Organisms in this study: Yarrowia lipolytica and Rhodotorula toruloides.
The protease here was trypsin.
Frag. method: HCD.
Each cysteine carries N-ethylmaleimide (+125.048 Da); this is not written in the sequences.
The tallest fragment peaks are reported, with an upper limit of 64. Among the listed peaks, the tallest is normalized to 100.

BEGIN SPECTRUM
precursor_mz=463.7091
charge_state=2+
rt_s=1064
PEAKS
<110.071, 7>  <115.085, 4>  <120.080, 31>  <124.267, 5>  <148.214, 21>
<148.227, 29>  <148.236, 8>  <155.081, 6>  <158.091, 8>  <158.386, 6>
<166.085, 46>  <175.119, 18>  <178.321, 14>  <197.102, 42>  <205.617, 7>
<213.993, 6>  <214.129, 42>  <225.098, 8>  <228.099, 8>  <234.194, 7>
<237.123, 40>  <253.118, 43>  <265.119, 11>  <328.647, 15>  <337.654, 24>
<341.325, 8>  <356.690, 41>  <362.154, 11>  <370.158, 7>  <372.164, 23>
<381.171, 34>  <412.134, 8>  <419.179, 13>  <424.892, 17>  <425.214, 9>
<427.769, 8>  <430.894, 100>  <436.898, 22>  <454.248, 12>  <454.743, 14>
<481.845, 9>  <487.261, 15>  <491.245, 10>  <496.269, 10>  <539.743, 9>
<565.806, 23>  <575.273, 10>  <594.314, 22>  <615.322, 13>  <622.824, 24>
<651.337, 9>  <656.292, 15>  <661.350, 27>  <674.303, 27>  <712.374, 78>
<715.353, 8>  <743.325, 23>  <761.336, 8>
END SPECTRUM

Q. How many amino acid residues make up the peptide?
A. The peptide has 9 residues.

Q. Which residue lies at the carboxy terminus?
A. The residue is phenylalanine (F).

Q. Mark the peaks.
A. y1 at 166.085, y2 at 253.118, b2 at 225.098, b3 at 362.154, b4 at 419.179, b7 at 674.303, b7++ at 337.654, b8 at 761.336, b8++ at 381.171, b7-H2O at 656.292, b7-H2O++ at 328.647, b8-H2O at 743.325, b8-H2O++ at 372.164, a2 at 197.102, H immonium at 110.071, F immonium at 120.080

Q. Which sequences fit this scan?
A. SHHGPSASF (95%)

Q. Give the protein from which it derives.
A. RHTO0S10e02828g1_1 (RHTO0S_10e02828g, A0A061B4M2, Rhodotorula toruloides), residues 1064 to 1072; the same sequence is also encoded elsewhere (other genes: 2).

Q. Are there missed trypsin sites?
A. None.

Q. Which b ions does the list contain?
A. b2, b3, b4, b7 and b8.